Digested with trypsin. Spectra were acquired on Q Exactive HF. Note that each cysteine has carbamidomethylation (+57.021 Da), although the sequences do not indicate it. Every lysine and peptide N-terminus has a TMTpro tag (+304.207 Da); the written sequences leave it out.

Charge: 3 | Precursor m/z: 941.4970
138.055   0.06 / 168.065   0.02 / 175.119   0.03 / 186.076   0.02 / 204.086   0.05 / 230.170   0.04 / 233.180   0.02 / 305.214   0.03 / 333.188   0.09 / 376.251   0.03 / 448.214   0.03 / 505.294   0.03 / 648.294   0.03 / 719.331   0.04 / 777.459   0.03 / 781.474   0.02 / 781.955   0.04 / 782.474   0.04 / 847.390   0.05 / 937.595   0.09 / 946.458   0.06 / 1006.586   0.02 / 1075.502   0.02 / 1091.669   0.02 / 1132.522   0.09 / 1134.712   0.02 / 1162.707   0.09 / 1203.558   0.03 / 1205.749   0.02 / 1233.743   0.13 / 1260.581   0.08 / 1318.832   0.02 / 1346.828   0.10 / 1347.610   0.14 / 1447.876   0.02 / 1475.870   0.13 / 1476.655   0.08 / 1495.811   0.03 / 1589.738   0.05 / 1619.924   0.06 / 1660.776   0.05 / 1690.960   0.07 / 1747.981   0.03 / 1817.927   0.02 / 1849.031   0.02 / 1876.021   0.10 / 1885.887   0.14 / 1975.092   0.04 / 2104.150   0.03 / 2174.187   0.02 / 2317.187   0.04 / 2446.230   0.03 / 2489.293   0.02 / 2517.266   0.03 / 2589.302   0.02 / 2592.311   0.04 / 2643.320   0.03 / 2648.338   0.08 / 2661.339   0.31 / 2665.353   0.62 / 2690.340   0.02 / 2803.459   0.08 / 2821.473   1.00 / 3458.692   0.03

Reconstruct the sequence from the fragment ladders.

The neutral mass calculated from the precursor m/z 941.4970 and charge 3+ is 2821.469 Da.

y fragments, read from the C-terminus, starting with one water and one proton (19.018):
y1 175.119: +156.101 = R
y3 333.188: +158.069 = maybe A + S, or G + T; order not shown
y4 448.214: +115.026 = D
y6 648.294: +200.080 = maybe A + E; order not shown
y7 719.331: +71.037 = A
y8 847.390: +128.059 = Q
y9 946.458: +99.068 = V
y10 1075.502: +129.044 = E
y11 1132.522: +57.020 = G
y12 1203.558: +71.036 = A
y13 1260.581: +57.023 = G
y14 1347.610: +87.029 = S
y15 1476.655: +129.045 = E
y16 1589.738: +113.083 = L/I
y17 1660.776: +71.038 = A
y 1885.887: +225.111 = maybe P + Q; order not shown
Intact peptide (MH+) less the final y ion: 936.59 = a stretch of undetermined residues

b series, N-terminal end first, starting from the mass of a proton (1.007):
b1 376.251: +375.244 = A with the terminal +304.21
b2 505.294: +129.043 = E
b3 937.595: +432.301 = K(+304.21)
b5 1091.669: +154.074 = maybe G + P; order not shown
b6 1162.707: +71.038 = A
b7 1233.743: +71.036 = A
b8 1346.828: +113.085 = L/I
b9 1475.870: +129.042 = E
b11 1619.924: +144.054 = maybe G + S; order not shown
b12 1690.960: +71.036 = A
b13 1747.981: +57.021 = G
b 2104.150: +356.169 = a stretch of undetermined residues

Combined: AEK[154.074 Da]AALESGAGEVQA[200.080 Da]D[158.069 Da]R. These steps give only the mass of each gap. Read L as L or I.

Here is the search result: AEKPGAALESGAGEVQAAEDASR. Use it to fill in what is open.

Gap 154.074 -> PG (154.074)
Gap 200.080 -> AE (200.080)
Gap 158.069 -> AS (158.069)
The whole peptide comes to 2821.470 Da, against 2821.469 measured.

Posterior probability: 99%
Labelled peaks: 1885.887 -> y20 | 1347.610 -> y14 | 1475.870 -> b9 | 1233.743 -> b7 | 1346.828 -> b8 | 333.188 -> y3 | 937.595 -> b3 | 1162.707 -> b6 | 1132.522 -> y11 | 1476.655 -> y15 | 1260.581 -> y13 | 1690.960 -> b12 | 946.458 -> y9 | 1619.924 -> b11 | 1589.738 -> y16 | 847.390 -> y8 | 1660.776 -> y17 | 719.331 -> y7 | 781.955 -> b10^2+ | 1203.558 -> y12 | 505.294 -> b2 | 305.214 -> whole tag | 1747.981 -> b13 | 448.214 -> y4 | 175.119 -> y1 | 376.251 -> b1 | 648.294 -> y6 | 2104.150 -> b16 | 1134.712 -> a6 | 1205.749 -> a7 | 1075.502 -> y10 | 1318.832 -> a8 | 1447.876 -> a9 | 1091.669 -> b5